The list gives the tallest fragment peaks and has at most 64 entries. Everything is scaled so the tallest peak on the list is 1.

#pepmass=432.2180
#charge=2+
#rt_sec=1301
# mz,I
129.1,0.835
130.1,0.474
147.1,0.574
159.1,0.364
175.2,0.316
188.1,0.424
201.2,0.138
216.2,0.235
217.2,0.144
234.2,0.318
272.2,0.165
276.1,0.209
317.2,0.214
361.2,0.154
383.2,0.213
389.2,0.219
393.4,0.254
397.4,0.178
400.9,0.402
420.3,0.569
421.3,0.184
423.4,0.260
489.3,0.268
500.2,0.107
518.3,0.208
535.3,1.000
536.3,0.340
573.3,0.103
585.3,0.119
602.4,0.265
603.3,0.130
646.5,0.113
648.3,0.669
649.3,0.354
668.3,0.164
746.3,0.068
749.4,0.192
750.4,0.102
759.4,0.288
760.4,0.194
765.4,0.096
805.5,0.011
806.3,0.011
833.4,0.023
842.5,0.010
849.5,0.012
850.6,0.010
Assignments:
* 147.1 = y1 +K
* 317.2 = y3 +GL
* 420.3 = y4 +C
* 535.3 = y5 +D
* 648.3 = y6 +L
* 749.4 = y7 +T
* 216.2 = b2 +NT
* 129.1 = y1-H2O
* 188.1 = a2
* 423.4 = parent-H2O²⁺
* 421.3 = y4 M+1
* 536.3 = y5 M+1
* 649.3 = y6 M+1
* 750.4 = y7 M+1
Putative peptide: NTLDCGLK
Confidence in the match: 0.99
Modified residues: none
Chemical formula: C35H62N10O13S
Monoisotopic mass: 862.4219 Da
Precursor mass error: -0.5 ppm
Share of listed intensity explained: 51%
Bond coverage: 6 of 7
Protein: Tricarboxylate transport protein, mitochondrial (Slc25a1, Q8JZU2)
Location: 258-265
Measured neutral mass: 862.421 Da
Residues the ladder does not order: G6-L7

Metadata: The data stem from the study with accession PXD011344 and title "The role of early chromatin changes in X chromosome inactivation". Source organism: Mus musculus. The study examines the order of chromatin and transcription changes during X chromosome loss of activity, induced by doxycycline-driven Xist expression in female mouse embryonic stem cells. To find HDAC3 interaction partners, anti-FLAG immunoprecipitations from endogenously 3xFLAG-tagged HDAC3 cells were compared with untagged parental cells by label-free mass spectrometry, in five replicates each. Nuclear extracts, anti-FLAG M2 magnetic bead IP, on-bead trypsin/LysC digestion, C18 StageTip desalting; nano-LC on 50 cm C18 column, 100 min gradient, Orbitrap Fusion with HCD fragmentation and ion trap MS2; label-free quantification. Sample details: strain: TX1072 female embryonic stem cell line or derived clone; material: embryonic stem cell nuclear extract; extract: anti-FLAG immunoprecipitation, on-bead digest. The digest was prepared with trypsin. Run on Orbitrap Fusion, fragmented with HCD. Fragments were measured at unit resolution, so match them within 0.5 m/z.